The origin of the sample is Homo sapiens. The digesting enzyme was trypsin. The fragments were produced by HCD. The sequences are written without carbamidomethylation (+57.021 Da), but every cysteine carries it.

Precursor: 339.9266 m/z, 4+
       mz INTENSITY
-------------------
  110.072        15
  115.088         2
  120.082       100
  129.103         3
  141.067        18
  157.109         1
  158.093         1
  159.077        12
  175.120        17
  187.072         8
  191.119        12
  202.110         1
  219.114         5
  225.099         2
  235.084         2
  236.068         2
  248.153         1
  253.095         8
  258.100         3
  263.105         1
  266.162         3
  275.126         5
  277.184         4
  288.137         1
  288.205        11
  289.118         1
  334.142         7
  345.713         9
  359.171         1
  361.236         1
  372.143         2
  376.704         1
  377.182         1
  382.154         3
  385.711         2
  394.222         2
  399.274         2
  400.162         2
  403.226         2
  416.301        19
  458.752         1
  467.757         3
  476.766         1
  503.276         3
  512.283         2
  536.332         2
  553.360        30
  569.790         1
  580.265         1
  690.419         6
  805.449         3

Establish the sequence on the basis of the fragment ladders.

From precursor m/z 339.9266 and charge 4+, the neutral mass comes to 1355.677 Da.

y ladder (C-terminus first), start = water + proton (19.018):
y1 175.120: +156.102 = R
y2 288.205: +113.085 = L/I
y3 416.301: +128.096 = K
y4 553.360: +137.059 = H
y5 690.419: +137.059 = H
y6 805.449: +115.030 = D
From the last y ion up to MH+: 551.24 = a gap, not read here

b series (read from the N-terminus; start 1.007, a proton):
b2 219.114: +218.107 = a mass that would fit A + F
b3 334.142: +115.028 = D

Given the precursor mass, the b ion at 334.142 and the y ion at 805.449 break bonds that are 218.10 apart: a mass that would fit A + F

Putting the steps together: [gap 218.107]D[gap 218.10]DHHKLR. This is not a full sequence. I and L are not distinguished.

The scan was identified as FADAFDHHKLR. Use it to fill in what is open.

- FA: calculated 218.106, observed 218.107
- AF: calculated 218.106, observed 218.10
Whole peptide: calculated 1355.673 Da, measured 1355.677.

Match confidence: confident
Assignments:
Imm-H 110.07
Imm-F 120.08
y1-H2O 157.11
y1-NH3 158.09
internal AD-CO 159.08
y1 175.12
internal AD 187.07
a2 191.12
b2 219.11
internal DH-CO 225.10
internal DH 253.10
internal FD 263.11
internal HK 266.16
internal HH 275.13
y4++ 277.18
y2 288.21
b3 334.14
y5++ 345.71
y6-H2O++ 394.22
y3-NH3 399.27
internal FDH 400.16
y6++ 403.23
y3 416.30
y7-H2O++ 467.76
y7++ 476.77
y8-H2O++ 503.28
y8++ 512.28
y4-NH3 536.33
y4 553.36
y9++ 569.79
y5 690.42
y6 805.45